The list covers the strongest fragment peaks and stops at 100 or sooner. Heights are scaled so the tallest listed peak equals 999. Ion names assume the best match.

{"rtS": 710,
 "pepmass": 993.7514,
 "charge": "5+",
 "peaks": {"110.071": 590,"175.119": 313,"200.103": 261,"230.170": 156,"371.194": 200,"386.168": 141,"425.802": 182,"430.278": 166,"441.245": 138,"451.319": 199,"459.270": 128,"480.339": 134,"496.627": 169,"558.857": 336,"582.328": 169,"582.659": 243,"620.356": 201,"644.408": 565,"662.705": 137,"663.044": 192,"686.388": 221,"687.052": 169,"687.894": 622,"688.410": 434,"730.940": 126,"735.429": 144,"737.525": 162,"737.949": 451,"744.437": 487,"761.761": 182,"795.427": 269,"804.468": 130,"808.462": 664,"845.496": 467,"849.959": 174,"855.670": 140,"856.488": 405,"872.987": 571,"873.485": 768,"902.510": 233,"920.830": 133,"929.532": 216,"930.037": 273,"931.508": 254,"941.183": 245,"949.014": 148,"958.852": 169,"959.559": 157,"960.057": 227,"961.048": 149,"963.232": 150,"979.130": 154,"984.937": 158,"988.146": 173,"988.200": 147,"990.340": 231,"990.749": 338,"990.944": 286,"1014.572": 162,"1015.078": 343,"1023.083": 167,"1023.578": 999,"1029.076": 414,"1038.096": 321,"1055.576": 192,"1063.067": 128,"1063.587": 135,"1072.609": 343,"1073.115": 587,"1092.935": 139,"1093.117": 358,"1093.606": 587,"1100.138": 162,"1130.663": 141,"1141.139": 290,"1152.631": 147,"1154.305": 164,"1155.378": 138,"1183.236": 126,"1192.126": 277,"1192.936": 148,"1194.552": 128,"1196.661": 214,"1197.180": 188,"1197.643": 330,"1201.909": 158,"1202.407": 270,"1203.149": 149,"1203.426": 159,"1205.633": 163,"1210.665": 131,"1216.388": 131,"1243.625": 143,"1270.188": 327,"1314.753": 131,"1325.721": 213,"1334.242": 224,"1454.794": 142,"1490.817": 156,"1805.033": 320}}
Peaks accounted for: y1 +R 175.12, y4 +AAL 430.28, y6 +LT 644.41, y8 +PD 856.49, y10++ +SK[+304.2071] 688.41, y11++ +V 737.95, y14++ +DVD 902.51, y16++ +QI 1023.08, y17++ +V 1072.61, y18++ +H 1141.14, b1 +[+304.2071]-K[+304.2071] 737.53, b2++ +L 425.80, b4++ +HE 558.86, b6++ +EE 687.89, b7++ +I 744.44, b7+++ 496.63, b8++ +Q 808.46, b9++ +E 872.99, b9+++ 582.33, b10++ +L 929.53, b11+++ +Q 662.71, b12++ +A 1029.08, b12+++ 686.39, b13++ +Q 1093.12, y16-NH3++ 1014.57, y19-NH3++ 1196.66, b7-H2O++ 735.43, int EIQ 371.19, int QEQ 386.17, int LQAQ 441.25, H immonium 110.07, b9+++ 13C 582.66, b11+++ 13C 663.04, b9++ 13C 873.49, b10++ 13C 930.04, y16-NH3++ 13C 1015.08, y16++ 13C 1023.58, y17++ 13C 1073.12
Assignment: [+304.2071]-K[+304.2071]LHEEEIQELQAQIQEQHVQIDVDVSK[+304.2071]PDLTAALR picked at isotope +1 - good
Mods: a TMTpro tag on the N-terminus, a TMTpro tag on K1 and a TMTpro tag on K27; Molecular formula: C199[13C]21H363N53[15N]6O69; Bond coverage: 21 of 34; Protein: Vimentin (VIM, P08670); Residues the ladder does not order: H3-E4, I14-Q17, Q20-I21, D22-D24, S26-K27, P28-D29, L30-T31, A32-L34

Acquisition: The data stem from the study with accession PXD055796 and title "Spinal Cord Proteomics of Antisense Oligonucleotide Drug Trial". The biological material was derived from Homo sapiens. Recorded for this sample: run type: fraction series; material: spinal cord tissue; extract: high-pH reversed-phase peptide fraction; fraction: 87. The proteins were cleaved with trypsin. Fragmentation was carried out by HCD, with Orbitrap Astral as the instrument.